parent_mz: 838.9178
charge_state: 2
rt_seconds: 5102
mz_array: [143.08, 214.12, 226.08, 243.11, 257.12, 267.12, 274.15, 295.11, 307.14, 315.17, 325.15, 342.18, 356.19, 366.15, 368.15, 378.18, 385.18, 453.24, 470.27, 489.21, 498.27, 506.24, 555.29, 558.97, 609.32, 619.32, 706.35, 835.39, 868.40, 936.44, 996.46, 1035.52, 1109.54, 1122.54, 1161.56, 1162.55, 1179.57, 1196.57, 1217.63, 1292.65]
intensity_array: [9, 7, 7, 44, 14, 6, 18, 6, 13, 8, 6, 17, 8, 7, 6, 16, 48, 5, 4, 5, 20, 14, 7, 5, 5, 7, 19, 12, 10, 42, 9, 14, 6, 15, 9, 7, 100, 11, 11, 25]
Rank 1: [Carbamyl]-VNQIGSVTESLQAC[Carbamidomethyl]K
Assignment confidence: 50%
Other candidates: [Carbamyl]-VNQIGSVTESIQAC[Carbamidomethyl]K (50%)
Observed mass: 1675.821 Da
Explained peaks (first sequence): 1179.57 y11+ | 385.18 b3+ | 243.11 int NQ | 936.44 y8+ | 1292.65 y12+ | 498.27 b4+ | 706.35 y6+ | 378.18 y3+ | 1122.54 y10+ | 257.12 b2+ | 1035.52 y9+ | 506.24 y4+ | 307.14 y2+ | 835.39 y7+ | 143.08 b1+ | 1161.56 y11-H2O+ | 356.19 int NQI | 619.32 y5+ | 555.29 b5+ | 1162.55 y11-NH3+ | 368.15 b3-NH3+ | 489.21 y4-NH3+ | 470.27 a4+

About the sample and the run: Sample: Homo sapiens. Sample conditions: strain: NB4; material: cells; medium: RPMI-1640; method: label-free nanoLC-MS/MS, Q Exactive, Top10 HCD. Proteins were cut into peptides with trypsin. The method of fragmentation was HCD.